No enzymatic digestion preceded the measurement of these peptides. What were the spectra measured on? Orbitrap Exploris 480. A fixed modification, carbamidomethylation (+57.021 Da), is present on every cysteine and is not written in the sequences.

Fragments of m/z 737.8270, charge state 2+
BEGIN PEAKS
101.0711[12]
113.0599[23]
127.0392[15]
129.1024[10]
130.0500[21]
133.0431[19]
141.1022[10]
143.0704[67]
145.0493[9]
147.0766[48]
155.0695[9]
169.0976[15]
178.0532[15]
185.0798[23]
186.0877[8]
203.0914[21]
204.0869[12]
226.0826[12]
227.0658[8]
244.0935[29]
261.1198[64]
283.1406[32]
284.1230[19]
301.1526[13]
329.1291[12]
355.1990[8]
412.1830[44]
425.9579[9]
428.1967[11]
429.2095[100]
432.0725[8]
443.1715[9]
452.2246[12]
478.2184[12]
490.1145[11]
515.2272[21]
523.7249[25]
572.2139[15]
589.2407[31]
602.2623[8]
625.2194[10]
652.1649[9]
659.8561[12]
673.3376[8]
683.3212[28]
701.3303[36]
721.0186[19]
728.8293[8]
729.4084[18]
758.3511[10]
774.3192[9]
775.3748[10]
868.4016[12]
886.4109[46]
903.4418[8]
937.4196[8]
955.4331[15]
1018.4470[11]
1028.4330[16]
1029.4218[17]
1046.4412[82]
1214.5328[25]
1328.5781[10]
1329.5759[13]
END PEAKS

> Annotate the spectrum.
  147.0766 y1
  261.1198 y2
  429.2095 y4
  589.2407 y5
  774.3192 y7
  355.1990 b4
  515.2272 b5
  602.2623 b6
  701.3303 b7
  758.3511 b8
  886.4109 b9
  1046.4412 b10
  1214.5328 b12
  1328.5781 b13
  130.0500 y1-NH3
  244.0935 y2-NH3
  412.1830 y4-NH3
  572.2139 y5-NH3
  683.3212 b7-H2O
  868.4016 b9-H2O
  1028.4330 b10-H2O
  1029.4218 b10-NH3
  673.3376 a7
  1018.4470 a10
  141.1022 int PA-CO
  169.0976 int PA
  186.0877 int GQ
  283.1406 int PAN
  329.1291 int CPA
  428.1967 int PGLC
  443.1715 int GQCP
  101.0711 imm Q
  133.0431 imm C(cam)
  1329.5759 b13 iso1

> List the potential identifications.
SPGLCSVGQCPANQ
Match probability: 0.99

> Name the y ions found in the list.
y1, y2, y4, y5 and y7.

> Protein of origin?
Mucin-6 (MUC6, Q6W4X9), residues 293 to 306.

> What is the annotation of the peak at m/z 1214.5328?
That peak, m/z 1214.5328, is b12: the first 12 residues (SPGLCSVGQCPA), charge 1+.

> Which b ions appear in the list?
b4, b5, b6, b7, b8, b9, b10, b12 and b13.